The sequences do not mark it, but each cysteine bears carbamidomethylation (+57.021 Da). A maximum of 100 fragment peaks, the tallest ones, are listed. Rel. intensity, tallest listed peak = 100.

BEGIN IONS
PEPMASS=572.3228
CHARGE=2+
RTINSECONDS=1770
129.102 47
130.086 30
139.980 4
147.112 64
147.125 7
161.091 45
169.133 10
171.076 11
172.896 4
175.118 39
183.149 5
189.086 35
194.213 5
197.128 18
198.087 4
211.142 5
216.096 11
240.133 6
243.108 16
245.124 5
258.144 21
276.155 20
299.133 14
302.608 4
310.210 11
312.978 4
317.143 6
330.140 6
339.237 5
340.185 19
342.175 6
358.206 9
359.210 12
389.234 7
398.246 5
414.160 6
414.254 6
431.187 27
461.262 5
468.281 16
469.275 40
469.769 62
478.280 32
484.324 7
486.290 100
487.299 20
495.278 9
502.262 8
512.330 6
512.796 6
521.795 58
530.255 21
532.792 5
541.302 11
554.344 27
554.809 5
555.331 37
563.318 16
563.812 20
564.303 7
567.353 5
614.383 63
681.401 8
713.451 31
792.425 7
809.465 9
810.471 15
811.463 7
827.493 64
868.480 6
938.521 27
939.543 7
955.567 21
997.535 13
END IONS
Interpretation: TSQNVKPLEK (very high, 99%)
Mods: none; Calculated mass: 1142.6295 Da; Share of listed intensity explained: 75%; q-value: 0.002; Protein's organism: Caenorhabditis elegans; Neutral mass: 1142.631 Da; Stretches of unproven order: none
Peaks accounted for: 147.11 (y1); 276.16 (y2); 389.23 (y3); 486.29 (y4); 614.38 (y5); 713.45 (y6); 827.49 (y7); 414.25 (y7^2); 478.28 (y8^2); 521.80 (y9^2); 189.09 (b2); 317.14 (b3); 431.19 (b4); 530.26 (b5); 868.48 (b8); 997.54 (b9); 129.10 (y1-H2O); 130.09 (y1-NH3); 258.14 (y2-H2O); 468.28 (y4-H2O); 810.47 (y7-NH3); 938.52 (y8-NH3); 469.28 (y8-H2O^2); 469.77 (y8-NH3^2); 512.80 (y9-H2O^2); 171.08 (b2-H2O); 299.13 (b3-H2O); 414.16 (b4-NH3); 161.09 (a2); 502.26 (a5); 563.32 (parent-H2O^2); 563.81 (parent-NH3^2); 183.15 (PL-CO internal); 198.09 (SQ-H2O internal); 211.14 (PL internal); 216.10 (SQ internal); 243.11 (QN internal); 330.14 (SQN internal); 339.24 (KPL internal); 340.19 (PLE internal); 342.18 (QNV internal)

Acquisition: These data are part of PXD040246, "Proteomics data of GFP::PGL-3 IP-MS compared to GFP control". Biological source: Caenorhabditis elegans. The sample: material: embryos; treatment: heat stress (26 °C); extract: GFP-Trap immunoprecipitation. Digestion protease: trypsin. Setup: Orbitrap Exploris 480, HCD.